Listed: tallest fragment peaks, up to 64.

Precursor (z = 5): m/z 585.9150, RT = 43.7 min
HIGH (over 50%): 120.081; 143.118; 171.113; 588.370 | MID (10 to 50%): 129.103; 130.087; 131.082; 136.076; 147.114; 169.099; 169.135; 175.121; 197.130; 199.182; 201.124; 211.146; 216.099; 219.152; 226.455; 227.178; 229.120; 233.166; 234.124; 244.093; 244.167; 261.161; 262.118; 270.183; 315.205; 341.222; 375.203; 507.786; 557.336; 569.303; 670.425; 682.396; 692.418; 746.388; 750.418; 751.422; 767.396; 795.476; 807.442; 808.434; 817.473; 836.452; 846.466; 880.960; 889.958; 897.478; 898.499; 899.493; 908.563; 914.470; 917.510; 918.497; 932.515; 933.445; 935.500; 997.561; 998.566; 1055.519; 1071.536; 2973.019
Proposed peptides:
#1 VPASHVSAVDSSLRPSISSIQDFEIRK, probability 60%
#2 another sequence or form, probability 40%
Measured neutral mass: 2924.539 Da
Annotation: 120.081 immonium F, 129.103 y1-H2O, 130.087 y1-NH3, 147.114 y1, 169.135 a2, 197.130 b2, 375.203 b8++, 692.418 y5, 807.442 y6, 935.500 y7

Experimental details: Proteins were subjected to digestion with trypsin. Fragmentation by HCD.